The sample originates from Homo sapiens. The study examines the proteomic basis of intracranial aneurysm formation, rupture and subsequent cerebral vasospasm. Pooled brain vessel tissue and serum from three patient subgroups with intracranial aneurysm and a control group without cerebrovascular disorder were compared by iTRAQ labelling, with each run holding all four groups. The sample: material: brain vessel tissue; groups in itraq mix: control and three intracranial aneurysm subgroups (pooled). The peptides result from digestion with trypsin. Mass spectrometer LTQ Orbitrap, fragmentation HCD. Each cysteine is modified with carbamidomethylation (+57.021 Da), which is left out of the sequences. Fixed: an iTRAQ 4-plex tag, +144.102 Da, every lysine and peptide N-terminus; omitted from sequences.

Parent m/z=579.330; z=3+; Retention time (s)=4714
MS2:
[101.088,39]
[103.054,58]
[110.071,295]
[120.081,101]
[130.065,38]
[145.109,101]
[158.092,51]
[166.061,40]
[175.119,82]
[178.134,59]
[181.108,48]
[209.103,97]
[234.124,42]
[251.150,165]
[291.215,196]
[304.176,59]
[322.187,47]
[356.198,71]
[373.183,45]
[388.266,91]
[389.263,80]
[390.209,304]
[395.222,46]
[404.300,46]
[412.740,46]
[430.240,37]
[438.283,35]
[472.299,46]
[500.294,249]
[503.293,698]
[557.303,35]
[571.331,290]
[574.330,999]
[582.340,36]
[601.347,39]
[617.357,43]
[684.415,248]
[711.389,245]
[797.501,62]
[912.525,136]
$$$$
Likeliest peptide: LNQALLDLHALGSAR
How sure: strong, 90%
Modified residues: only the fixed ones
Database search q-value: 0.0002
Protein's organism: Homo sapiens
Precursor neutral mass: 1734.968 Da
Residues whose order the peaks leave open: L1-Q3, G12-A14
Explained peaks: {"175.119": "y1", "390.209": "y4", "503.293": "y5", "574.330": "y6", "711.389": "y7", "356.198": "y7²⁺", "412.740": "y8²⁺", "500.294": "b3", "571.331": "b4", "684.415": "b5", "797.501": "b6", "912.525": "b7", "617.357": "b10²⁺", "158.092": "y1-NH3", "373.183": "y4-NH3", "557.303": "y6-NH3", "472.299": "a3", "181.108": "internal HA-CO", "209.103": "internal HA", "251.150": "internal LH", "322.187": "internal LHA", "110.071": "imm H", "145.109": "whole tag"}